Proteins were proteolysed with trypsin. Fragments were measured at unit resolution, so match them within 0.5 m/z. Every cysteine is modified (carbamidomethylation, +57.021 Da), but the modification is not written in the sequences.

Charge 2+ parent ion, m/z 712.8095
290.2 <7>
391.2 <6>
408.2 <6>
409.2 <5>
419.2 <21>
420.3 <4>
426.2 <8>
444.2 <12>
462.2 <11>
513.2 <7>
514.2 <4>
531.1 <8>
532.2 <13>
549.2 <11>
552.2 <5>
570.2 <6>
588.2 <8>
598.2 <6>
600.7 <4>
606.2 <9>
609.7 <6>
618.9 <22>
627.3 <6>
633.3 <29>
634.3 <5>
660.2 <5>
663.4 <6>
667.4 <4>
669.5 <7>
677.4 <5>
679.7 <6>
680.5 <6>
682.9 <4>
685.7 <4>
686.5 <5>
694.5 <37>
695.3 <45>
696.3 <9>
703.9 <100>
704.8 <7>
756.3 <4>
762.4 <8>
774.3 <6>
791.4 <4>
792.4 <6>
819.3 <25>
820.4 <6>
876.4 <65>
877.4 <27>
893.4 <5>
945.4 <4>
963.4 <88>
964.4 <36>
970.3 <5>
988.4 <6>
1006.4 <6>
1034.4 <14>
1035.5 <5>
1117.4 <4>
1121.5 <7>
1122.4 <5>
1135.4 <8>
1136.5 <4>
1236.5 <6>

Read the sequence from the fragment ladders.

The precursor sits at m/z 712.8095 with charge 2+, so the neutral mass is 1423.604 Da.

Reading the y ions from the C-terminus, with water plus a proton (19.018) as the start:
y2 290.2: +271.2 = a mass that would fit D + R
y3 419.2: +129.0 = E
y4 532.2: +113.0 = L/I
y5 633.3: +101.1 = T
y6 762.4: +129.1 = E
y7 819.3: +56.9 = G
y8 876.4: +57.1 = G
y9 963.4: +87.0 = S
y10 1034.4: +71.0 = A
y11 1121.5: +87.1 = S
y12 1236.5: +115.0 = D
MH+ exceeds the last y ion by 188.1, corresponding to a mass that would fit G + M, or S + T

Starting from a proton (1.007), the b series reads from the N-terminus:
b ion 391.2: +390.2 = an unassigned stretch
b ion 462.2: +71.0 = A
b ion 549.2: +87.0 = S
b ion 606.2: +57.0 = G
b ion 792.4: +186.2 = a mass that would fit W, or A + D, or E + G, or S + V
b ion 893.4: +101.0 = T
b ion 1006.4: +113.0 = L/I
b ion 1135.4: +129.0 = E
From the last b ion up to MH+ less water: 271.2 = a mass that would fit D + R

Partial sequence: (188.1 Da)DSASGGETLE(271.2 Da). Leu and Ile weigh the same, so both are written L.

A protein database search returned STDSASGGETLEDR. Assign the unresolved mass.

188.1 Da is ST, whose residues add up to 188.080.
271.2 Da is DR, whose residues add up to 271.128.
Calculated mass 1423.606 Da; observed 1423.604 Da.

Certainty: confident, 99%
Matched peaks:
290.2	y2
419.2	y3
532.2	y4
633.3	y5
762.4	y6
819.3	y7
876.4	y8
963.4	y9
1034.4	y10
1121.5	y11
1236.5	y12
618.9	y12++
391.2	b4
462.2	b5
549.2	b6
606.2	b7
792.4	b9
893.4	b10
1006.4	b11
1135.4	b12
945.4	y9-H2O
444.2	b5-H2O
531.1	b6-H2O
588.2	b7-H2O
774.3	b9-H2O
988.4	b11-H2O
1117.4	b12-H2O
703.9	precursor-H2O++
420.3	y3 isotope
634.3	y5 isotope
820.4	y7 isotope
877.4	y8 isotope
964.4	y9 isotope
1035.5	y10 isotope
1122.4	y11 isotope
1136.5	b12 isotope